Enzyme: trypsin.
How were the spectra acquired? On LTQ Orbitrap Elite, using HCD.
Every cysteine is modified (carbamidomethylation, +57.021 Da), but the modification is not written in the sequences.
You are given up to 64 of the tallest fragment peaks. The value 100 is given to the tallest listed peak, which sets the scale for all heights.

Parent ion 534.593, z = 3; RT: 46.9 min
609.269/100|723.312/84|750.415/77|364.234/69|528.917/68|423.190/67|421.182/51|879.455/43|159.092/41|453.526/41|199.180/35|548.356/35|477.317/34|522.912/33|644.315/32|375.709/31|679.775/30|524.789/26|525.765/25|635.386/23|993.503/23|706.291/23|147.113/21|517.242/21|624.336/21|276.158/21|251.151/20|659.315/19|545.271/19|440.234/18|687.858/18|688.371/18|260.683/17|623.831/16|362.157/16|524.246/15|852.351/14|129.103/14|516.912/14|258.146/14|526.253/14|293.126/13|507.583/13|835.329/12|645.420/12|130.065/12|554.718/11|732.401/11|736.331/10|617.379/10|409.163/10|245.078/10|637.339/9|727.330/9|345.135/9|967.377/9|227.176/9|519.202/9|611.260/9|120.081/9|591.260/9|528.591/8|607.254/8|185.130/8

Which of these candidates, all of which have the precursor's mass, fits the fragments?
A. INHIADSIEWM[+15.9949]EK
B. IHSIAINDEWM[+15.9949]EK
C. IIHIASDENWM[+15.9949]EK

C

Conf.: 0.99
Peaks accounted for: {"129.10": "y1-H2O", "130.07": "y2-NH3 2+", "147.11": "y1", "159.09": "W immonium", "185.13": "IA internal", "199.18": "a2", "227.18": "b2", "245.08": "DE internal", "251.15": "IH internal", "258.15": "y2-H2O", "276.16": "y2", "362.16": "y5 2+", "364.23": "b3", "375.71": "b7 2+", "423.19": "y3", "440.23": "b8 2+", "477.32": "b4", "519.20": "y8-NH3 2+", "528.59": "parent-H2O 3+", "528.92": "parent-NH3 3+", "545.27": "y4-CH4SO", "548.36": "b5", "554.72": "y9-NH3 2+", "591.26": "y4-H2O", "609.27": "y4", "611.26": "y10-NH3 2+", "617.38": "b6-H2O", "635.39": "b6", "659.32": "y5-CH4SO", "706.29": "y5-NH3", "723.31": "y5", "732.40": "b7-H2O", "736.33": "y12-NH3 2+", "750.42": "b7", "835.33": "y6-NH3", "852.35": "y6", "879.46": "b8", "967.38": "y7", "993.50": "b9"}